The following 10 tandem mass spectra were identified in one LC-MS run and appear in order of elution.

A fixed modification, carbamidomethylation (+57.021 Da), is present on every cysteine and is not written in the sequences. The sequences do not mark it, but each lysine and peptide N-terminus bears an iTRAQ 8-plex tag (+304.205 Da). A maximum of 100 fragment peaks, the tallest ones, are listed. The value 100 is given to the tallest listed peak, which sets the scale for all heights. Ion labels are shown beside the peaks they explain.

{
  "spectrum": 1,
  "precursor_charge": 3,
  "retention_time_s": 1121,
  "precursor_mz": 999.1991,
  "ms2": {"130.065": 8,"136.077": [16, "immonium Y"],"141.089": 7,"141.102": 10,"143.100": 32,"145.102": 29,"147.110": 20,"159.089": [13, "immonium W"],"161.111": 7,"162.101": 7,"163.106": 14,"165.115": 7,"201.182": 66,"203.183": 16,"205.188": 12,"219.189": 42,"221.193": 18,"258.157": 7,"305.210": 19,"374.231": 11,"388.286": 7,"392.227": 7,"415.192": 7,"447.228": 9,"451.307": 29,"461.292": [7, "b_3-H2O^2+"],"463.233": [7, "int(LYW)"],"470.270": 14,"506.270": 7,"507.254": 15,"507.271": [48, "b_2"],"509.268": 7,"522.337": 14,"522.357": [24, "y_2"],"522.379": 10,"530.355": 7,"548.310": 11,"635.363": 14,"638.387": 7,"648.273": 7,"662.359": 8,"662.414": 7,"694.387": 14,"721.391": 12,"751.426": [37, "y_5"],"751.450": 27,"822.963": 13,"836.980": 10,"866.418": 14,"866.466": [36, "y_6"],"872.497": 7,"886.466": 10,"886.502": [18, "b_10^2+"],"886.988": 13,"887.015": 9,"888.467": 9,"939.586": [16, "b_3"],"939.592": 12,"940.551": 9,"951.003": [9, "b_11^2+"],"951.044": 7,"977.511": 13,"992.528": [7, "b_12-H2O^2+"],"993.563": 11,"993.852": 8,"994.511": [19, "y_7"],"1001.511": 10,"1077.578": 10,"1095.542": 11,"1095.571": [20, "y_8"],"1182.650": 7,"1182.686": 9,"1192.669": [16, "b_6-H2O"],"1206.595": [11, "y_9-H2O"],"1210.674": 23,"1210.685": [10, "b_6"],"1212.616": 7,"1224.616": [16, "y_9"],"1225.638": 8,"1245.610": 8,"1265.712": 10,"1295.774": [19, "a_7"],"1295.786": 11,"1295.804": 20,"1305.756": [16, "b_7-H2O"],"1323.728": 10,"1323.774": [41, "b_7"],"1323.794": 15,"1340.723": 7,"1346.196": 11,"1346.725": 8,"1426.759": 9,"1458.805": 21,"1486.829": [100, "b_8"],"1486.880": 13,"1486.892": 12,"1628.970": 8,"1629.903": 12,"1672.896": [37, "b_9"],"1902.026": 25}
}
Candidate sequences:
#1 SDKPSSLYWVETQDGGDAK (confidence 0.99)
Intensity explained: 35%
Taxon: Arachis hypogaea
Neutral mass: 2994.575 Da
Order not shown by the fragments: S1-D2, P4-S6, G15-D17, A18-K19

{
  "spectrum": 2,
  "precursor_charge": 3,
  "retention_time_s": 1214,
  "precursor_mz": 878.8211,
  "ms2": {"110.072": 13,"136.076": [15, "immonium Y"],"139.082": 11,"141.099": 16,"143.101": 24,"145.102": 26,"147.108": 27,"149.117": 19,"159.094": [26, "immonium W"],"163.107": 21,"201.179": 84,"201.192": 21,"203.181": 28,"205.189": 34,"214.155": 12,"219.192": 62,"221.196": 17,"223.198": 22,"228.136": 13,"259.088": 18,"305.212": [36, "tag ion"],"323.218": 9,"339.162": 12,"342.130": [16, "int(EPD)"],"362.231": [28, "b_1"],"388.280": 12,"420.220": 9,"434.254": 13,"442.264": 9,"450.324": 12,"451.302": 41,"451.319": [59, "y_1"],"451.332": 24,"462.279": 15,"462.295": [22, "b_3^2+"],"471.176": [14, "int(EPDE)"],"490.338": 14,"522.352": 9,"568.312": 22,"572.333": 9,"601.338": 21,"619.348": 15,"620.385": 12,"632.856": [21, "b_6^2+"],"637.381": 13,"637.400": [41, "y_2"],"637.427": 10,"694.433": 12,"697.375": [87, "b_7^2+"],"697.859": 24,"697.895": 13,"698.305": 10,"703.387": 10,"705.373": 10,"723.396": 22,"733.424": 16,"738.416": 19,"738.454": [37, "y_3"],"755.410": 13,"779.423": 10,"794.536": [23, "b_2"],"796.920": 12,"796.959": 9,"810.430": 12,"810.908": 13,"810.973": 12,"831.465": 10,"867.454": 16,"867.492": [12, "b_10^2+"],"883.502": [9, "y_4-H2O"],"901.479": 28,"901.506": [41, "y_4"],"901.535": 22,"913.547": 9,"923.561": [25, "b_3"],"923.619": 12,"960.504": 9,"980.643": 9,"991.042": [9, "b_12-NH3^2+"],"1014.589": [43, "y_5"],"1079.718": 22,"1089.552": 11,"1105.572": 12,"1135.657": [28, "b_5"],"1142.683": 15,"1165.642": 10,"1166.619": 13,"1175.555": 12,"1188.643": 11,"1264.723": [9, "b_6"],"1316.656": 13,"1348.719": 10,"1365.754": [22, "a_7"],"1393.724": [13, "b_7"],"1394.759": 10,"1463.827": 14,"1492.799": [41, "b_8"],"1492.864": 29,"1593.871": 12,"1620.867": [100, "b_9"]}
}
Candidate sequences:
#1 GKEPDEEVQIYTWK (confidence 0.99)
Intensity explained: 38%
Taxon: Arachis hypogaea
Neutral mass: 2633.441 Da
Order not shown by the fragments: P4-D5

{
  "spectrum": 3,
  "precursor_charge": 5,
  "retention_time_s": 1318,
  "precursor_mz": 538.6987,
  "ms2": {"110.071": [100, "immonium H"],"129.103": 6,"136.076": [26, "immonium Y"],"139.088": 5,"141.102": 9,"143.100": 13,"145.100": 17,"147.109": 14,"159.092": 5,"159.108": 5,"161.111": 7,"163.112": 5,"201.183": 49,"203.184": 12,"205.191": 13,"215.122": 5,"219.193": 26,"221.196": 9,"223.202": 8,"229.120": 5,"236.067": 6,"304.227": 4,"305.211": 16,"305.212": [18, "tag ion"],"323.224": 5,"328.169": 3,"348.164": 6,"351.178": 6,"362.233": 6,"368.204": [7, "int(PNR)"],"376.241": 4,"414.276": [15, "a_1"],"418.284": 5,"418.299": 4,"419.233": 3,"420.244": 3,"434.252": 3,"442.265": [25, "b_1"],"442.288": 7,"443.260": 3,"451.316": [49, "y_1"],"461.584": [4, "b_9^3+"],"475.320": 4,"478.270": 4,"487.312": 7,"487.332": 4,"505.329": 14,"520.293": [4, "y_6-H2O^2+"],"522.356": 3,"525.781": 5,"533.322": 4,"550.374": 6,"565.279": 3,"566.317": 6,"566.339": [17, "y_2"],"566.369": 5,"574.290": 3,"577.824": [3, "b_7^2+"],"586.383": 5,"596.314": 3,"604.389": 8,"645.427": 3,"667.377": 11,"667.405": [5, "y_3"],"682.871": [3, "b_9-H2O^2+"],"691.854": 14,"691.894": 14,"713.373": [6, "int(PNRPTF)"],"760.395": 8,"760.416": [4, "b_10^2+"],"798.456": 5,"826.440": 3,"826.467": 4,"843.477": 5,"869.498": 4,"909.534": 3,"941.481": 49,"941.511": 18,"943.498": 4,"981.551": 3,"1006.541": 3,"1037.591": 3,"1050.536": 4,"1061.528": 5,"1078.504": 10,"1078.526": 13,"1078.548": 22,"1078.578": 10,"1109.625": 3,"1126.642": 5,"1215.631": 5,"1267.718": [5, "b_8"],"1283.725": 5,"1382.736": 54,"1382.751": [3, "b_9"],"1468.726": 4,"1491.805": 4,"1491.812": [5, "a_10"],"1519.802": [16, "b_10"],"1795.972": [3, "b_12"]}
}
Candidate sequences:
#1 HPNRPTFLDHIYNITDK (confidence 0.99)
Intensity explained: 32%
Neutral mass: 2688.457 Da
Order not shown by the fragments: P2-F7, I11-Y12, N13-I14

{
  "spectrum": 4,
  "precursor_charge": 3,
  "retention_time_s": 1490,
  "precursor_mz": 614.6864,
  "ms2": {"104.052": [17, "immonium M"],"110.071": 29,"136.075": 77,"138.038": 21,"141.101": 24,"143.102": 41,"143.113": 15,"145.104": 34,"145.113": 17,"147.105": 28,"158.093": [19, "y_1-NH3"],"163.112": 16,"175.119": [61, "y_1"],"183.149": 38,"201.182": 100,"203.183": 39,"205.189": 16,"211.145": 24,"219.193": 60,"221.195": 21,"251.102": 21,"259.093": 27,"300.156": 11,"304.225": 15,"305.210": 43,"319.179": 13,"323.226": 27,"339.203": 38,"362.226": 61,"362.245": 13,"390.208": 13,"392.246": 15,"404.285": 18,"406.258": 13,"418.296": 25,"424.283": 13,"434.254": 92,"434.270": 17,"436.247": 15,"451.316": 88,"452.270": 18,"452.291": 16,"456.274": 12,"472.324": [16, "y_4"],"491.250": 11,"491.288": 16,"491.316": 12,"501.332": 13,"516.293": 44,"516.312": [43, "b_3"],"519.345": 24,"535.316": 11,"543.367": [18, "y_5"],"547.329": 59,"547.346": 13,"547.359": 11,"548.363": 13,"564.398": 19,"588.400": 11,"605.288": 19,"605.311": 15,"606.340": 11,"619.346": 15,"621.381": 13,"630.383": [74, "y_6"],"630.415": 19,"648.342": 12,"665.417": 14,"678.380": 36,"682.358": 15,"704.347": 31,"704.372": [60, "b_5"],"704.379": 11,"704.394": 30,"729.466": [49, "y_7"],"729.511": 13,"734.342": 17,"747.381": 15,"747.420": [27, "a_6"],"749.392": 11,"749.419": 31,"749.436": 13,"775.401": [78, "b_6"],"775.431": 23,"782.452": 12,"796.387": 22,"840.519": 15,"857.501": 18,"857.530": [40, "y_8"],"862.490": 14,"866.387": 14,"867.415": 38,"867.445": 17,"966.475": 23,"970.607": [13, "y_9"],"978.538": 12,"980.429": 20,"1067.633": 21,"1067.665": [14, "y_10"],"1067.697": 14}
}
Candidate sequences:
#1 GPGMGAPLQVSAVVVR (confidence 0.99)
Intensity explained: 20%
Taxon: Arachis hypogaea
Neutral mass: 1841.037 Da
Order not shown by the fragments: G1-G3, M4-G5

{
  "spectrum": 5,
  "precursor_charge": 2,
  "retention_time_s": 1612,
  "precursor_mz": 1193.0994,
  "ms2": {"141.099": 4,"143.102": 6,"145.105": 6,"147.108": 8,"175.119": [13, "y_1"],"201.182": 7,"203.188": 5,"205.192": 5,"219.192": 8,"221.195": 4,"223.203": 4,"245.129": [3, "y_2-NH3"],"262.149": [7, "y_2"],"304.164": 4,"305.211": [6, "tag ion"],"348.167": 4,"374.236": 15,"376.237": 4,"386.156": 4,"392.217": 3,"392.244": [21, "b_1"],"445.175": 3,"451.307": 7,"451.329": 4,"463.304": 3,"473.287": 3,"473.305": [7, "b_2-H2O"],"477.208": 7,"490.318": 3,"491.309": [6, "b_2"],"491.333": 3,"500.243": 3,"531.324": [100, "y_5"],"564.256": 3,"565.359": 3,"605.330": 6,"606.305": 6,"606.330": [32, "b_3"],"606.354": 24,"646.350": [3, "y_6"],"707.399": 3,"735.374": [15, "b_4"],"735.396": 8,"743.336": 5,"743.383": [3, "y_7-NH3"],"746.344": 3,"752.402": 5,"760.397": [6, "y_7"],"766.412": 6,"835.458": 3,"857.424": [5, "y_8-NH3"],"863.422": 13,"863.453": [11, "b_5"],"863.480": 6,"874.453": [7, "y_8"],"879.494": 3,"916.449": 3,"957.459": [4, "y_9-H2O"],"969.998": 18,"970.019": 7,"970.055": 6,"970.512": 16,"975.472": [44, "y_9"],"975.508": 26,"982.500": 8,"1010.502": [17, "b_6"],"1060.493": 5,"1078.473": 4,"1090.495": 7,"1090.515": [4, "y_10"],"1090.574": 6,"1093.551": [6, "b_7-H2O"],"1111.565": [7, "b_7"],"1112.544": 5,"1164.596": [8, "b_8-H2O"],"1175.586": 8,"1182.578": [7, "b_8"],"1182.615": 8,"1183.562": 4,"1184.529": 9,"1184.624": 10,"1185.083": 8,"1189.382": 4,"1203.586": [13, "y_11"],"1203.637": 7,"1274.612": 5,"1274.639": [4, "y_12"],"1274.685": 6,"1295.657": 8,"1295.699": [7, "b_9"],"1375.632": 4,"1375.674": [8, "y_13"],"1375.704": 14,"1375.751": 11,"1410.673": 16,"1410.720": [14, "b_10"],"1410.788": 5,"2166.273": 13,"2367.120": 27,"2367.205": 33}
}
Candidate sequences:
#1 SVDEQFTALDTNNDGVLSR (confidence 0.99)
Intensity explained: 42%
Neutral mass: 2384.184 Da
Order not shown by the fragments: G15-L17

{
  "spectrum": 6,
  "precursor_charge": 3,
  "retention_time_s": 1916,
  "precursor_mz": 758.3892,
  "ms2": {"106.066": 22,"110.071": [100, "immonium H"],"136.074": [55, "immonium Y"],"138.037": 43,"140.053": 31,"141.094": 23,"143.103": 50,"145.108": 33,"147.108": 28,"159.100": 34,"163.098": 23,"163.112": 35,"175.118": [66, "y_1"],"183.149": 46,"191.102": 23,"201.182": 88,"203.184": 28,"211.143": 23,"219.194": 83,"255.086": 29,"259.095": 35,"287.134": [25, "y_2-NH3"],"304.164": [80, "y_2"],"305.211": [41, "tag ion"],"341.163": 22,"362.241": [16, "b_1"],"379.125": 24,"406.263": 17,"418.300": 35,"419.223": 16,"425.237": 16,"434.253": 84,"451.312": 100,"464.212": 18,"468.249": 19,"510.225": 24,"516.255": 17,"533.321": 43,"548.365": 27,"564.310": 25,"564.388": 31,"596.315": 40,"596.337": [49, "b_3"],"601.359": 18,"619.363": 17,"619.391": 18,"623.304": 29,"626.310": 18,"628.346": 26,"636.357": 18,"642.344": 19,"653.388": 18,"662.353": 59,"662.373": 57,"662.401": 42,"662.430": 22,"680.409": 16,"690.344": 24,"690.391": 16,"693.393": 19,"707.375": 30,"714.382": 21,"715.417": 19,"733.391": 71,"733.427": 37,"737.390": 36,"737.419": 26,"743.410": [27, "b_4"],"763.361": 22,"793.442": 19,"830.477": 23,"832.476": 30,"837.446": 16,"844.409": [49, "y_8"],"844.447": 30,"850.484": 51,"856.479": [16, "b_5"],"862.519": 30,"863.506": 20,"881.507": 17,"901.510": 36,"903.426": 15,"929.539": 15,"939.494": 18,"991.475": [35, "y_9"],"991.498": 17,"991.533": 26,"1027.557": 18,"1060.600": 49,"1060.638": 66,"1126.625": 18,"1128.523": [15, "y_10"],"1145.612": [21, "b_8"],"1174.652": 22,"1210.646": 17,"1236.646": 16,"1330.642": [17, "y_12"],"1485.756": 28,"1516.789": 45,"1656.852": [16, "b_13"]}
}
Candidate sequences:
#1 GYAFLSTTHFGGLTPDER (confidence 0.99)
Intensity explained: 20%
Taxon: Arachis hypogaea
Neutral mass: 2272.146 Da
Order not shown by the fragments: Y2-A3, G11-L13, T14-D16

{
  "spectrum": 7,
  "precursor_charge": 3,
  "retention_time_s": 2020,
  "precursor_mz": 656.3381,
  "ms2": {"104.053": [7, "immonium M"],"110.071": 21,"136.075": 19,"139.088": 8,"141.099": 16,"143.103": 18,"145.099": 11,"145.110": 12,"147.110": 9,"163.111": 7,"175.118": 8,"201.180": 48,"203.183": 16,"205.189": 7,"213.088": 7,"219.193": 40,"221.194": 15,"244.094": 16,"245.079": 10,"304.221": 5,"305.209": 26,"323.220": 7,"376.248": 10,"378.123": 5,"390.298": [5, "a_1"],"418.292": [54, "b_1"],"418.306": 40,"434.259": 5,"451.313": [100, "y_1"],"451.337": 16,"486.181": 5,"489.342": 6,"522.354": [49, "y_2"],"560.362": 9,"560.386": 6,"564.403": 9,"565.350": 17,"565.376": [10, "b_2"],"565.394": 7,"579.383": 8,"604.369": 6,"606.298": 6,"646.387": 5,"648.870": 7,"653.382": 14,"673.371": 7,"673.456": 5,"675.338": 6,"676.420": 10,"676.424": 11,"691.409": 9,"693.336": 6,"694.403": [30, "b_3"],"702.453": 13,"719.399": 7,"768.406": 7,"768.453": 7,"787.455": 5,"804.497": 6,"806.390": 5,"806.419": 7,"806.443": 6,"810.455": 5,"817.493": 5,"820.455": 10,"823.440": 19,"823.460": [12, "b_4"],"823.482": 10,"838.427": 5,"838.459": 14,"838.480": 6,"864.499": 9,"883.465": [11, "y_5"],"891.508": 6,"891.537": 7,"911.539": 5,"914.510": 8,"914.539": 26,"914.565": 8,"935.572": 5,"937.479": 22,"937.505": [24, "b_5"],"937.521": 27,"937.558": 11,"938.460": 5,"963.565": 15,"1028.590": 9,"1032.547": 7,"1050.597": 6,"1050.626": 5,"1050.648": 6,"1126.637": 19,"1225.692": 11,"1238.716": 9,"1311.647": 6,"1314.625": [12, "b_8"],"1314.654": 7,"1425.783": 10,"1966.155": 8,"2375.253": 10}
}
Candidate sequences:
#1 LFEENFDDMAK (confidence 0.99)
Intensity explained: 24%
Neutral mass: 1965.992 Da
Order not shown by the fragments: none

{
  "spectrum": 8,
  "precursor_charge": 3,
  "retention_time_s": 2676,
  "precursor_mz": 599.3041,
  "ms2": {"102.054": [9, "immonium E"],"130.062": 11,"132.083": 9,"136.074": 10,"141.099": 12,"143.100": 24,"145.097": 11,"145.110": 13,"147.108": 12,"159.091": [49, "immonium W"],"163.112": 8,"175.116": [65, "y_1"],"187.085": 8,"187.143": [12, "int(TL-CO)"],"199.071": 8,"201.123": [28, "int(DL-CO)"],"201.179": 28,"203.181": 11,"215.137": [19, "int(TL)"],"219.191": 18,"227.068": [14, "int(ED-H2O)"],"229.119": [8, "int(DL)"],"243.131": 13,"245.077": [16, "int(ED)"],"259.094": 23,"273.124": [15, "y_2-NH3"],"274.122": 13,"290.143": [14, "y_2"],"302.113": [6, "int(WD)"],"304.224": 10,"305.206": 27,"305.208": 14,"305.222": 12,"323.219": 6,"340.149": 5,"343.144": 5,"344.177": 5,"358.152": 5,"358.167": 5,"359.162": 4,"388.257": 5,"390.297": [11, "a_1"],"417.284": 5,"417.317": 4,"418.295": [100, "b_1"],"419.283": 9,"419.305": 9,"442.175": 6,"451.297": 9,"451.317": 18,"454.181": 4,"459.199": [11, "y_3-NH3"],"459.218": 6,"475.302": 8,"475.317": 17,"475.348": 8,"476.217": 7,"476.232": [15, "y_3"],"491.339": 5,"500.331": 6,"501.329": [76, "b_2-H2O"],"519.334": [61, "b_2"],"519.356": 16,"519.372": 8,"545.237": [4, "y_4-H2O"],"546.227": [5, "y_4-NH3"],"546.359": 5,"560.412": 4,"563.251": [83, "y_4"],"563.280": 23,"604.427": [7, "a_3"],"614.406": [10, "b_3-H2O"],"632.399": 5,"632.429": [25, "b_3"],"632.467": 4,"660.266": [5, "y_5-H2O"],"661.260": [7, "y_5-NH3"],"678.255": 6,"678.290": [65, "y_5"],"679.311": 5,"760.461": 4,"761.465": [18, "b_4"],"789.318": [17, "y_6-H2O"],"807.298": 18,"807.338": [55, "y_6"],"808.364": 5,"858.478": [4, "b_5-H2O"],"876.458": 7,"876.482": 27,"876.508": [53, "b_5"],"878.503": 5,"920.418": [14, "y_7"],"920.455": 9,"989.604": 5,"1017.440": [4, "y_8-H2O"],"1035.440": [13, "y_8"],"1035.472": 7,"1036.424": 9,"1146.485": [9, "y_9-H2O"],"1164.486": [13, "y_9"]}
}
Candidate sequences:
#1 LTLEDLEDSWDR (confidence 0.99)
Intensity explained: 60%
Taxon: Arachis hypogaea
Neutral mass: 1794.890 Da
Order not shown by the fragments: none

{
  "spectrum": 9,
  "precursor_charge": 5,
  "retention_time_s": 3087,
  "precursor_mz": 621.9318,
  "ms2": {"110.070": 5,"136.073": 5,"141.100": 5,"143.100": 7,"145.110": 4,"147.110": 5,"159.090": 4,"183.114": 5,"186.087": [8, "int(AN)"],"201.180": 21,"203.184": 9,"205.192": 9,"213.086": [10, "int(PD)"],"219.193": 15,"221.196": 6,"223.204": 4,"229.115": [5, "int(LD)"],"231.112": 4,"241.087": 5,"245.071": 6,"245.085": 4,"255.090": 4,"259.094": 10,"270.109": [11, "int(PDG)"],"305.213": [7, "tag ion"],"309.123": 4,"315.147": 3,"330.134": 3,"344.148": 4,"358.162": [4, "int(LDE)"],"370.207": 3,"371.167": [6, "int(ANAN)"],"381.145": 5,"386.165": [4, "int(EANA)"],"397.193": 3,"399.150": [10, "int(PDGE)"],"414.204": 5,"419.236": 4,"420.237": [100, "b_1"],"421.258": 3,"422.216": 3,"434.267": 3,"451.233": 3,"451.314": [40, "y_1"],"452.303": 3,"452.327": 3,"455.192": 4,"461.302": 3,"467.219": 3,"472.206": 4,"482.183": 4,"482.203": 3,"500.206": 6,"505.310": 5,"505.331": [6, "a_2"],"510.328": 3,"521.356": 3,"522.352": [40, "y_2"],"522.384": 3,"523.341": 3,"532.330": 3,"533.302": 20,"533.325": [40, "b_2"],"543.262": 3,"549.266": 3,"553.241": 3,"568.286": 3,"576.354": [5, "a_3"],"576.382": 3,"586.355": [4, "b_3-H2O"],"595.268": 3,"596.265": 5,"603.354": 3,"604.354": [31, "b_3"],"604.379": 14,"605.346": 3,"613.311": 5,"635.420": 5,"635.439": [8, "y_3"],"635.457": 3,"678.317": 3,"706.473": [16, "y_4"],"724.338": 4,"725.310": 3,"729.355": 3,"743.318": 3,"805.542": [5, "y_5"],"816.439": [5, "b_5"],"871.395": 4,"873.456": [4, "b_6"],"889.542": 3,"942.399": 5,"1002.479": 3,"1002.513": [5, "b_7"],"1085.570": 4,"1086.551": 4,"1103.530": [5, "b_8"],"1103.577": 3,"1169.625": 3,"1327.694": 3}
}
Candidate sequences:
#1 DIAPDGETLEEANANLDEVVALAK (confidence 0.99)
Intensity explained: 51%
Neutral mass: 3104.623 Da
Order not shown by the fragments: P4-D5, L9-V19

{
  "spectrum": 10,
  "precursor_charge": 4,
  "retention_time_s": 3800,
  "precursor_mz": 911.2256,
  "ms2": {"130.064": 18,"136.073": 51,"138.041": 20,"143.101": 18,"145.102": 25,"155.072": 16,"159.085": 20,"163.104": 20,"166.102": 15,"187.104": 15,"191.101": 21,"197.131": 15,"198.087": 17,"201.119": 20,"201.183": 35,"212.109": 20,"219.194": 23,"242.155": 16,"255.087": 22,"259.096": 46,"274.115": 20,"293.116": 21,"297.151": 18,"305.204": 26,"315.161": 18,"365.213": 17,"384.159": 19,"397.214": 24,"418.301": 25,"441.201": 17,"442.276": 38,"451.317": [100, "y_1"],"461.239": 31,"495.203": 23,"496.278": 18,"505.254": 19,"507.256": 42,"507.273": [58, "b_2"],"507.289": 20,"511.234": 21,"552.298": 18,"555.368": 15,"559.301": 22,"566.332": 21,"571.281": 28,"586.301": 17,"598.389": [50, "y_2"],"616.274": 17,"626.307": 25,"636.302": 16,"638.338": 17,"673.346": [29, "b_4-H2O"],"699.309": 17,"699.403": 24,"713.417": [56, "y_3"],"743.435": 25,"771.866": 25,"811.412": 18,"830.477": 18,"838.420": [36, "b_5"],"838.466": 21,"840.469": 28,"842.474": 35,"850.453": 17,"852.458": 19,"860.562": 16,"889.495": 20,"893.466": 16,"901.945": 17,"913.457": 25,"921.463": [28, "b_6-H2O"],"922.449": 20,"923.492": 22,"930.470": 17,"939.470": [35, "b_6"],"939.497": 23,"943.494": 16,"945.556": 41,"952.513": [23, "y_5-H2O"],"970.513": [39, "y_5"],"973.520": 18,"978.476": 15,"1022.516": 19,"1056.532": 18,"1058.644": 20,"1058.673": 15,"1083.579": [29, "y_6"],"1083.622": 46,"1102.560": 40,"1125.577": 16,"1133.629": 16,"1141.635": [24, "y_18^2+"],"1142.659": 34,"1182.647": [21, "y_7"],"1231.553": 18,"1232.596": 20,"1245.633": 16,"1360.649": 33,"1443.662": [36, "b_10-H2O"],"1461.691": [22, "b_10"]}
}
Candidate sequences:
#1 SDPSFTYEETVQTAISALQSVLQEDFK (confidence 0.90)
Intensity explained: 24%
Taxon: Arachis hypogaea
Neutral mass: 3640.873 Da
Order not shown by the fragments: S1-D2, P3-F5, Y7-E9, V11-S20, Q23-E24

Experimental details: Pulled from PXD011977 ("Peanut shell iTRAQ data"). Species sampled: Arachis hypogaea. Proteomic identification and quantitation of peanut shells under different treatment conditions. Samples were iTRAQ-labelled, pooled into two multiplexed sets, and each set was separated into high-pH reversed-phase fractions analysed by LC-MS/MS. Sample details: run type: fraction series; material: shell; extract: high-pH reversed-phase peptide fraction; itraq channels: mixed treatment conditions. Proteolysis: trypsin. Measurements were performed with TripleTOF 5600 as the instrument.